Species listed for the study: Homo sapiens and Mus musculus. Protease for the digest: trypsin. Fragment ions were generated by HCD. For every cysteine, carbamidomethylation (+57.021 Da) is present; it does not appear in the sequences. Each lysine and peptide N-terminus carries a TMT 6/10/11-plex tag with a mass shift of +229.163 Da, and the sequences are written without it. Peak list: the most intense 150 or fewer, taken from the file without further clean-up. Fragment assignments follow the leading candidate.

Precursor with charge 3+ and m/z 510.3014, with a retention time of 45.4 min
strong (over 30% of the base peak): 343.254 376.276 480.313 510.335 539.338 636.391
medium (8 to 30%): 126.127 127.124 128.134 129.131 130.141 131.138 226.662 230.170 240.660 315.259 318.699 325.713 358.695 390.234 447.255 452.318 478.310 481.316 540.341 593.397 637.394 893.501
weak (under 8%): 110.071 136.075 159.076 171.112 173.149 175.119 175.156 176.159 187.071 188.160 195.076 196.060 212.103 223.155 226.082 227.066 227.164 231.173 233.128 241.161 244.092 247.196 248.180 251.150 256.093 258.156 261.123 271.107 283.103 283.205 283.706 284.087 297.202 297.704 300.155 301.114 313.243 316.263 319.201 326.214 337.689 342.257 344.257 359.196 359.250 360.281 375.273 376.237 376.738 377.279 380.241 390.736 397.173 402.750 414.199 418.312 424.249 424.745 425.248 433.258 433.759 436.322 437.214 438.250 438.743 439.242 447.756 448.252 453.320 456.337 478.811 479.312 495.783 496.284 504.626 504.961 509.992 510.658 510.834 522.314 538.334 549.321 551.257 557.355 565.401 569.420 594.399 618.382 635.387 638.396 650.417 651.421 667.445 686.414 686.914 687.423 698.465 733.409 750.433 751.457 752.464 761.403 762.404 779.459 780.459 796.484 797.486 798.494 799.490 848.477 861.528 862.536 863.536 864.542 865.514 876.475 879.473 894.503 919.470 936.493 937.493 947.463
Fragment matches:
376.276: y1 +K
539.338: y2 +Y
636.391: y3 +P
318.699: y3++
750.433: y4 +N
879.473: y5 +E
936.493: y6 +G
343.254: b1 +I
480.313: b2 +H
240.660: b2++
593.397: b3 +I
297.202: b3++
650.417: b4 +G
325.713: b4++
779.459: b5 +E
390.234: b5++
893.501: b6 +N
447.255: b6++
495.783: b7++ +P
359.250: y1-NH3
522.314: y2-NH3
618.382: y3-H2O
733.409: y4-NH3
919.470: y6-NH3
876.475: b6-NH3
438.250: b6-H2O++
438.743: b6-NH3++
315.259: a1
452.318: a2
565.401: a3
865.514: a6
504.626: prec-NH3+++
159.076: internal-GE-CO
171.112: internal-IG
187.071: internal-GE
212.103: internal-NP
223.155: internal-HI-CO
226.082: internal-EN-H2O
233.128: internal-PY-CO
244.092: internal-EN
251.150: internal-HI
261.123: internal-PY
283.103: internal-GEN-H2O
300.155: internal-IGE
301.114: internal-GEN
414.199: internal-IGEN
437.214: internal-HIGE
110.071: imm(H)
136.075: imm(Y)
230.170: cleaved tag
126.127: reporter ion
127.124: reporter ion
128.134: reporter ion
129.131: reporter ion
130.141: reporter ion
131.138: reporter ion
231.173: cleaved tag iso1
241.161: b2++ iso1
297.704: b3++ iso1
316.263: a1 iso1
319.201: y3++ iso1
326.214: b4++ iso1
344.257: b1 iso1
377.279: y1 iso1
390.736: b5++ iso1
439.242: b6-NH3++ iso1
447.756: b6++ iso1
453.320: a2 iso1
481.316: b2 iso1
496.284: b7++ iso1
504.961: prec-NH3+++ iso1
540.341: y2 iso1
594.399: b3 iso1
637.394: y3 iso1
638.396: y3 iso2
651.421: b4 iso1
780.459: b5 iso1
894.503: b6 iso1
937.493: y6 iso1
Ranking:
1. IHIGENPYK, probability 99%
Modifications: only the fixed ones
Calculated monoisotopic mass: 1527.8815 Da
Matched intensity: 77%
Bond coverage: 8 of 8
Precursor neutral mass: 1527.882 Da
Order not shown by the fragments: none